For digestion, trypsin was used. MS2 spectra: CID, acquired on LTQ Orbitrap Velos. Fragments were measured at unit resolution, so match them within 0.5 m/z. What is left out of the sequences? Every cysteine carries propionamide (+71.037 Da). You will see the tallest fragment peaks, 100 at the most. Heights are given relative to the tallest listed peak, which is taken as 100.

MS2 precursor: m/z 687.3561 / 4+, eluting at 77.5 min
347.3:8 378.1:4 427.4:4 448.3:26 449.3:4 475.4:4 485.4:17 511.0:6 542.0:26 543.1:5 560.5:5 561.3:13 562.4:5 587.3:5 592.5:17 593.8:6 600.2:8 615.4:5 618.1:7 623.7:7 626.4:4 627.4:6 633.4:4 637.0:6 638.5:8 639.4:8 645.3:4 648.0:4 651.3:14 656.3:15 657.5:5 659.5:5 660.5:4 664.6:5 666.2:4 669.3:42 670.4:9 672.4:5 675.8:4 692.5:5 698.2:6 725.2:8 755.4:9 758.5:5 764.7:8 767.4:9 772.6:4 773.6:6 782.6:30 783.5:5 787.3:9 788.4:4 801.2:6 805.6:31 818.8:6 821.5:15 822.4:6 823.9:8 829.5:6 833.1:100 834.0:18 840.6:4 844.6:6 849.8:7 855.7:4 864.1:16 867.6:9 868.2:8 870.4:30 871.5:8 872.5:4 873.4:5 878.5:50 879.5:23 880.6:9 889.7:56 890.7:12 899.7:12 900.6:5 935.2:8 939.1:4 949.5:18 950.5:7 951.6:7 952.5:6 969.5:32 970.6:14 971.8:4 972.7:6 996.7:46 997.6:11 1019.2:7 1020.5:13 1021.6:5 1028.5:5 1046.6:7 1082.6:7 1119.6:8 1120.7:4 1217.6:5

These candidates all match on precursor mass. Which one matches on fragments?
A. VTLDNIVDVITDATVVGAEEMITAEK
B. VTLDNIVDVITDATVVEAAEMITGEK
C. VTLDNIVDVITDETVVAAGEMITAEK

(C)
Matched ions (b and y): 22 for A, 16 for B and 25 for C.

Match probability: 99%
Peaks accounted for: 347.3 = y3 | 448.3 = y4 | 449.3 = y4+i | 542.0 = b10²⁺ | 561.3 = y5 | 562.4 = y5+i | 592.5 = b11²⁺ | 639.4 = b6-NH3 | 656.3 = b6 | 657.5 = b6+i | 725.2 = y14²⁺ | 755.4 = b7 | 782.6 = y15²⁺ | 805.6 = b15-H2O²⁺ | 821.5 = y7 | 822.4 = y7+i | 823.9 = y16-H2O²⁺ | 833.1 = y16²⁺ | 864.1 = b16²⁺ | 870.4 = b8 | 871.5 = b8+i | 878.5 = y8 | 879.5 = y8+i | 889.7 = y17²⁺ | 899.7 = b17²⁺ | 935.2 = b18²⁺ | 939.1 = y18²⁺ | 949.5 = y9 | 950.5 = y9+i | 969.5 = b9 | 970.6 = b9+i | 996.7 = y19²⁺ | 1020.5 = y10 | 1021.6 = y10+i | 1082.6 = b10 | 1119.6 = y11 | 1120.7 = y11+i